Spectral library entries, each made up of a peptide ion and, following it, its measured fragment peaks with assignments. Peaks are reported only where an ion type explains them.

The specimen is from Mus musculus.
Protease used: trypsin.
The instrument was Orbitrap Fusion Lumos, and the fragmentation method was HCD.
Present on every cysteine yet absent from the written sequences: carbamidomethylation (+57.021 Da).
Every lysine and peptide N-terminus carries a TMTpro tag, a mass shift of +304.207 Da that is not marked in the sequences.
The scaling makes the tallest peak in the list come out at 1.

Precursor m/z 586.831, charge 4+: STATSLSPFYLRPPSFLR
120.081[0.11] <imm. F>|175.118[0.29] <y1>|305.214[0.13] <whole tag>|493.295[0.39] <b2>
564.330[0.32] <b3>|574.832[0.35] <y9++>|647.367[0.16] <b4-H2O>|648.368[0.38] <y10++>
665.379[0.26] <b4>|696.893[1.00] <y11++>|716.406[0.30] <y6>|734.399[0.45] <b5-H2O>
740.410[0.57] <y12++>|752.412[0.36] <b5>|796.955[0.17] <y13++>|840.469[0.28] <y14++>
Reliability: 0.99